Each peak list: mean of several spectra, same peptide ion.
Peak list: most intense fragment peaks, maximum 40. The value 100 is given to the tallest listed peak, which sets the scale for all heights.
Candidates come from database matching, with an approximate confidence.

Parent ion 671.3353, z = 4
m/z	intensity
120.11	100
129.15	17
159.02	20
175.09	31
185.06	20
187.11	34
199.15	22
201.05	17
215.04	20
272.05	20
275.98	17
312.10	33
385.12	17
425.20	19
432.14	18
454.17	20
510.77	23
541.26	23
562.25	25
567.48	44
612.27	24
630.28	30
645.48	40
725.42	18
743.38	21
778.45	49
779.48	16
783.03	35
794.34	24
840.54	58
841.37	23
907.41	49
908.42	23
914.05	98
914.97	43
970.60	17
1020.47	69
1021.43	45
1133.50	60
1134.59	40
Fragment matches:
- y1 +R, 175.09
- y2 +H, 312.10
- y3 +L, 425.20
- y4 +H, 562.25
- y6 +SE, 778.45
- y7 +E, 907.41
- y7²⁺, 454.17
- y8 +L, 1020.47
- y8²⁺, 510.77
- y9 +I, 1133.50
- y9²⁺, 567.48
- y11²⁺ +GV, 645.48
- y13²⁺ +C[Carbamidomethyl]D, 783.03
- y14²⁺ +D, 840.54
- y15²⁺ +F, 914.05
- y16²⁺ +I, 970.60
- b2 +AS, 159.02
- b7, 630.28
- b8 +L, 743.38
- b6-H2O, 541.26
- b7-H2O, 612.27
- b8-H2O, 725.42
- immonium F, 120.11
- y6 iso1, 779.48
- y7 iso1, 908.42
- y8 iso1, 1021.43
- y9 iso1, 1134.59
Plausible peptides:
  ASASLEALIFDC[Carbamidomethyl]DGVILESEHLHR	99%
Modifications: carbamidomethylation on C12; Chemical formula: C116H184N32O39S; Calculated mass: 2681.3119 Da; Share of listed intensity explained: 78%; Residues whose order the peaks leave open: A1-S2, A3-A7, C12-D13, G14-V15, S19-E20

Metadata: The sample was taken from Zea mays. MS2 fragmentation method: HCD. Low-resolution MS/MS; allow 0.5 m/z on fragment masses.